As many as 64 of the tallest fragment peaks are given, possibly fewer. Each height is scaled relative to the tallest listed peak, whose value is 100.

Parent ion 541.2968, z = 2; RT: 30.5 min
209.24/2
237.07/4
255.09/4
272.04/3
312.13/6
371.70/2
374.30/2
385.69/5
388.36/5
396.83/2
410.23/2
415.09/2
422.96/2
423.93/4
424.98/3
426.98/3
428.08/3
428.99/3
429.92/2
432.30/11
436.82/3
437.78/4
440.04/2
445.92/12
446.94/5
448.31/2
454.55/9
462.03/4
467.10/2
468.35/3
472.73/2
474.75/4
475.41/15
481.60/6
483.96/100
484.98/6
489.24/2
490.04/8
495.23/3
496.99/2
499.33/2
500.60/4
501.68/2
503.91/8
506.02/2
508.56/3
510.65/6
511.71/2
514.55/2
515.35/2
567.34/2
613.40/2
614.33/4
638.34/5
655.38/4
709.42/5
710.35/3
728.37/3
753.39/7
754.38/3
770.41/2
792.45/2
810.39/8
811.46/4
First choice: DRTAAVRHVG [99%]
Calculated mass: 1080.5788 Da | Precursor mass error: +0.2 ppm | Bonds covered: 8 of 9 | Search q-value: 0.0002 | Source protein: Superoxide dismutase [Cu-Zn] (sod1, P28758) | Position in protein: 74-83 | Organism: Schizosaccharomyces pombe
Interpreted peaks:
312.13  y3
468.35  y4
567.34  y5
638.34  y6
709.42  y7
810.39  y8
483.96  y9++
272.04  b2
515.35  b5
614.33  b6
770.41  b7
454.55  b8++
792.45  y8-H2O
255.09  b2-NH3
753.39  b7-NH3
754.38  b7-NH3 M+1
811.46  y8 M+1

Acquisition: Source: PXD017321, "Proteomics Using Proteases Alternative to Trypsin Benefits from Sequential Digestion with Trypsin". The sample was prepared from Schizosaccharomyces pombe OY26. Recorded for this sample: strain: oy26; material: whole cell lysate; extract: in-gel digest with AspN. Enzyme: Asp-N. Spectra were acquired by CID fragmentation; the instrument was LTQ Orbitrap Elite. Fragment m/z values are accurate only to about 0.5.